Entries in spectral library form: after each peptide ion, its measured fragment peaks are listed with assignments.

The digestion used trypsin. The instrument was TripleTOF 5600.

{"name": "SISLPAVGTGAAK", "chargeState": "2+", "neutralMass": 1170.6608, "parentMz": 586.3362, "ms2": {"771.437": [100, "y9"], "971.547": [34, "y11"], "270.142": [32, "b3-H2O"], "288.154": [24, "b3"], "173.127": [18, "a2"], "504.277": [15, "y6"], "383.226": [13, "b4-H2O"], "603.347": [10, "y7"], "674.380": [10, "y8"], "783.439": 10, "201.123": [10, "b2"], "670.356": 8, "386.220": [8, "y9 2+"], "355.225": 7, "896.511": 7, "884.510": [6, "y10"], "554.283": 6, "772.429": 6, "346.209": [6, "y4"], "578.319": 6, "625.333": 6, "967.565": 5, "536.282": 5, "972.500": 5, "526.293": 5, "753.412": [4, "y9-H2O"], "426.242": 4, "643.333": 4, "735.396": 4, "268.155": 4, "873.426": 4, "471.238": 4, "868.520": 4, "455.229": 4, "569.298": 4, "401.217": 3, "607.315": 3, "187.106": 3, "327.172": 3, "658.348": 3, "509.234": 3, "483.252": [3, "internal PAVGTG"], "447.251": [3, "y5"], "486.262": [3, "y6-H2O"], "795.436": 3, "129.099": 3, "568.302": 3, "598.356": 3, "761.407": 3, "219.116": 3, "953.536": [3, "y11-H2O"], "262.152": 3, "351.205": 3, "254.152": 3, "398.719": 3, "788.429": 3, "269.129": 3, "816.450": 3, "832.430": 3, "871.480": 3, "745.390": 3, "541.224": 3, "653.342": 3, "1153.524": 3}}
P(correct): 0.99

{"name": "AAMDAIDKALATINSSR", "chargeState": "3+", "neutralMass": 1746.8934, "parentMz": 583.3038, "ms2": {"748.383": [100, "y7"], "576.300": [60, "y5"], "463.224": [60, "y4"], "677.349": [55, "y6"], "932.527": [47, "y9"], "861.476": [39, "y8"], "887.415": [39, "b9"], "499.287": 26, "428.231": 24, "244.127": [24, "internal DK"], "546.233": 24, "349.182": [23, "y3"], "565.266": 21, "852.551": 19, "745.373": 19, "816.392": [19, "b8"], "1001.513": 19, "1175.633": [19, "y11"], "579.289": 18, "1605.840": [18, "y15"], "339.168": 16, "318.109": [16, "internal AMD"], "614.297": 16, "730.380": [16, "y7-H2O"], "115.087": [13, "a2"], "247.125": 13, "447.194": 13, "739.336": 13, "1033.548": 13, "143.079": [13, "b2"], "415.161": 13, "460.174": 13, "573.264": [13, "b6"], "900.376": 13, "933.494": 13, "523.249": 12, "426.206": 11, "537.267": 11, "332.134": 11, "442.211": 11, "629.311": 11, "129.100": 11, "401.228": 10, "327.172": 10, "104.057": 10, "280.131": 10, "357.201": 10, "371.173": 10, "457.208": 10, "1155.591": [10, "b12-NH3"], "862.467": 10, "680.391": [9, "y13 2+"], "201.085": 8, "263.139": 8, "506.242": 8, "514.281": 8, "533.266": 8, "543.198": 8, "693.332": 8, "1071.562": [8, "b11"], "1030.522": 8, "1172.595": [8, "b12"], "429.191": 7, "965.426": 5}}
P(correct): 0.99

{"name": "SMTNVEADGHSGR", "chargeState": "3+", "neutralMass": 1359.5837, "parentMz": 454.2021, "ms2": {"1142.528": [100, "y11"], "828.359": [69, "y8"], "699.317": [48, "y7"], "191.086": [35, "a2"], "513.253": [34, "y5"], "143.083": 34, "628.278": [30, "y6"], "927.422": 27, "319.173": [24, "y3"], "216.100": [24, "internal TN"], "927.433": [21, "y9"], "219.080": [21, "b2"], "1041.484": [19, "y10"], "448.205": [18, "p-H2O 3+"], "828.369": 15, "810.358": 13, "699.327": 11, "810.353": [11, "y8-H2O"], "315.167": [10, "internal TNV"], "563.256": [8, "y11-NH3 2+"], "456.232": [8, "y4"], "562.764": [6, "y11-H2O 2+"], "882.467": 6, "416.174": 5, "257.133": [5, "y5 2+"], "1141.452": 5, "186.125": [5, "internal NV-CO"], "399.191": 4, "270.144": 4, "838.332": 4, "681.301": [4, "y7-H2O"], "1052.442": 4, "1052.431": 4, "665.336": 4, "1273.581": [4, "y12"], "320.127": [4, "b3"], "898.483": 4, "229.119": [3, "internal VE"], "533.248": [3, "b5"], "937.418": 3, "298.138": 3, "887.413": 3, "232.143": [3, "y2"], "516.219": [3, "b5-NH3"], "343.163": [3, "internal NVE"], "1325.562": 3, "302.121": [3, "b3-H2O"], "515.237": [3, "b5-H2O"], "214.120": [3, "internal NV"], "496.221": [3, "y5-NH3"], "498.205": 3, "341.155": [3, "y7-H2O 2+"], "434.205": 3, "512.731": [3, "y10-NH3 2+"], "371.138": 3, "1124.530": [2, "y11-H2O"], "523.269": 2, "280.130": 2, "314.644": [2, "y6 2+"], "243.137": 2, "446.203": 2, "297.156": [2, "internal TNV-H2O"], "554.249": 2, "837.375": 2}}
P(correct): 0.99

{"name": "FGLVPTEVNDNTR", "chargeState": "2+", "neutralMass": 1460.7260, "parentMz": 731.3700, "ms2": {"1045.486": [100, "y9"], "318.178": [26, "b3"], "948.442": [9, "y8"], "389.254": [8, "a4"], "1027.471": [7, "y9-H2O"], "718.344": [7, "y6"], "847.383": [7, "y7"], "390.208": [7, "y3"], "205.094": [7, "b2"], "523.253": [6, "y9 2+"], "619.273": [5, "y5"], "1144.547": 4, "417.248": [3, "b4"], "273.161": 3, "713.361": 3, "328.154": 3, "290.185": [3, "a3"], "505.227": [2, "y4"], "602.244": [2, "y5-NH3"], "373.189": [2, "y3-NH3"], "1001.459": 2, "270.181": [2, "internal GLV"], "259.124": 2, "929.465": 2, "387.226": 2, "835.410": 2, "688.398": 2, "310.140": 2, "171.114": [2, "internal GL"], "399.198": 2, "983.429": 2, "372.218": 2, "1144.562": [2, "y10"], "612.264": 2, "585.234": 2, "467.177": 2, "276.156": 1, "304.163": 1, "656.281": [1, "internal PTEVND"], "605.303": 1, "853.402": 1, "338.178": 1, "744.336": 1, "249.117": 1, "415.225": 1, "913.458": 1, "245.125": 1, "175.108": 1, "639.271": 1, "529.268": 1, "583.292": 1, "400.190": 1, "120.076": 1, "185.162": 1, "692.350": 1, "1010.470": 1, "499.232": 1, "428.191": 1, "770.365": 1, "557.361": 1, "683.331": 1}}
P(correct): 0.99

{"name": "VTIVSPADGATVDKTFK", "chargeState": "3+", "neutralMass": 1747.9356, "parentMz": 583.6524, "ms2": {"631.370": 100, "628.361": 99, "888.527": 91, "730.444": 87, "966.533": [85, "y9"], "733.328": 74, "922.484": 70, "565.295": 70, "502.297": 68, "838.452": [68, "y7"], "964.483": 65, "718.377": [63, "y14 2+"], "668.849": [61, "y13 2+"], "625.334": [61, "y12 2+"], "835.449": 61, "296.199": [58, "b3-H2O"], "1147.606": 57, "1490.707": 53, "244.128": 53, "640.290": 53, "663.357": 50, "489.247": 50, "555.362": 47, "201.117": 46, "371.182": 42, "763.378": 42, "1142.580": 42, "599.355": 41, "1548.832": [41, "y15"], "494.244": 41, "1513.778": 39, "120.081": [39, "immonium F"], "383.155": 38, "804.348": 35, "448.214": 35, "284.151": 35, "361.190": 34, "381.211": 34, "831.499": 34, "540.284": 34, "1081.547": [34, "y10"], "1249.639": [34, "y12"], "1485.831": 33, "937.446": 32, "603.337": 32, "409.224": 31, "694.370": 31, "456.261": 31, "817.430": 31, "638.361": [30, "y5"], "369.184": 30, "286.137": 30, "567.312": 30, "737.390": 30, "173.105": 30, "687.352": 30, "770.382": 30, "870.481": 30, "229.139": 30, "311.183": 30, "470.242": 30, "618.290": 30, "699.372": 30, "880.434": 30}}
P(correct): 0.99

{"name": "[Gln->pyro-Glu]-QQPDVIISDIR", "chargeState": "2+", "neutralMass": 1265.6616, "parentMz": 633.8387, "ms2": {"716.429": [100, "y6"], "603.349": [88, "y5"], "288.204": [58, "y2"], "284.161": 43, "452.182": [38, "b4"], "213.087": [35, "internal PD"], "551.255": [34, "b5"], "1027.572": [32, "y9"], "490.260": [28, "y4"], "312.155": [26, "internal PDV"], "930.528": [25, "y8"], "815.508": [23, "y7"], "523.257": [20, "a5"], "425.239": [19, "internal PDVI"], "514.297": [17, "y9 2+"], "428.203": 17, "240.101": [16, "b2"], "627.306": 15, "1014.502": 15, "642.340": 15, "740.376": 15, "741.410": 14, "571.302": 13, "403.210": 13, "757.386": 13, "752.339": 12, "609.279": 12, "485.250": 11, "1202.648": 11, "136.078": 11, "266.150": 11, "271.172": [11, "y2-NH3"], "588.305": 11, "314.137": 10, "285.160": 10, "600.291": 10, "853.395": 10, "244.130": 10, "920.497": 9, "1497.769": 9, "566.301": 9, "1630.956": 9, "471.281": 9, "470.256": 9, "598.291": 9, "664.330": [9, "b6"], "326.148": 8, "385.201": 8, "866.463": 8, "921.469": 8, "258.133": 8, "701.346": 8, "175.120": [8, "y1"], "351.179": 8, "720.376": 8, "899.436": 8, "243.136": 8, "937.480": 8, "851.442": 8, "1416.702": 8, "1040.536": 7, "229.134": 7, "173.102": 7, "785.357": 7}}
P(correct): 0.99